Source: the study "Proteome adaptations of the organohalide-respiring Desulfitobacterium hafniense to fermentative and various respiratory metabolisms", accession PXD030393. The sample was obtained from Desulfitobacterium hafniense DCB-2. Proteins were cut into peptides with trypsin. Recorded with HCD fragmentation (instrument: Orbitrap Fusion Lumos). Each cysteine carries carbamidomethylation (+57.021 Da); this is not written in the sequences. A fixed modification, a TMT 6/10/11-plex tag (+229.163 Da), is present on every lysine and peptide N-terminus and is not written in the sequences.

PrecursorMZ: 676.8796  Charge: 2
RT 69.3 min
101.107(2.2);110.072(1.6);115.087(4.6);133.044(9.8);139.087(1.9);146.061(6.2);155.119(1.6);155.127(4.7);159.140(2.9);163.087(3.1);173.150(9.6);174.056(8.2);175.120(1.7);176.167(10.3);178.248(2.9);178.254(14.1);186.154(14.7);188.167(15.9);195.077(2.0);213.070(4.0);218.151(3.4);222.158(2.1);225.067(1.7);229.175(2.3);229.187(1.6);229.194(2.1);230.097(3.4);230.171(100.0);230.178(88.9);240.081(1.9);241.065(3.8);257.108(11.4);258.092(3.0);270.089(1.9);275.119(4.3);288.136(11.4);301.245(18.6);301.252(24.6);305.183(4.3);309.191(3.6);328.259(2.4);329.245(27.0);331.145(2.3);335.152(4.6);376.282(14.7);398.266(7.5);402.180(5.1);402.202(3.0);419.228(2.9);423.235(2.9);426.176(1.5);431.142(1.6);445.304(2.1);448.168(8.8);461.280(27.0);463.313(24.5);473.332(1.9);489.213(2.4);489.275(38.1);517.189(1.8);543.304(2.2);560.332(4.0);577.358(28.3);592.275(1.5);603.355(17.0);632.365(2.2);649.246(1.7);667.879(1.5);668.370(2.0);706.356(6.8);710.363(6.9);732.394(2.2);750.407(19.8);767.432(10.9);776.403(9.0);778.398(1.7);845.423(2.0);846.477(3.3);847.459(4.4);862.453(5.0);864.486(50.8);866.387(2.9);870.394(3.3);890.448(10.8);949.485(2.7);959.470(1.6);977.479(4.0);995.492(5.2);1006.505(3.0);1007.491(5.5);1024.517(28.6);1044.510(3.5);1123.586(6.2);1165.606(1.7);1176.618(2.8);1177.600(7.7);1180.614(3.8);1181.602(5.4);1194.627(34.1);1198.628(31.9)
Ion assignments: y1 at 376.28, y2 at 463.31, y3 at 577.36, y4 at 767.43, y5 at 864.49, y6 at 1024.52, b1 at 329.25, b2 at 489.28, b4 at 776.40, b5 at 890.45, b6 at 977.48, y2-H2O at 445.30, y3-NH3 at 560.33, y4-NH3 at 750.41, y5-H2O at 846.48, y5-NH3 at 847.46, y6-H2O at 1006.51, y6-NH3 at 1007.49, b6-H2O at 959.47, a1 at 301.25, a2 at 461.28, a5 at 862.45, a6 at 949.49, precursor-H2O^2 at 667.88, precursor-NH3^2 at 668.37, int. PW[Trp->Kynurenin]N at 402.18, int. CPW[Trp->Kynurenin] at 448.17, int. PW[Trp->Kynurenin]NS at 489.21, imm C(cam) at 133.04, intact tag at 230.17
Top hit: VCPW[Trp->Kynurenin]NSK (very likely)
Modified residues: oxidation to kynurenine on W4
Chemical formula: C54[13C]8H99N13[15N]2O16S
Calculated mass: 1351.7324 Da
Share of listed intensity explained: 50%
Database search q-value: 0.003
Precursor neutral mass: 1351.745 Da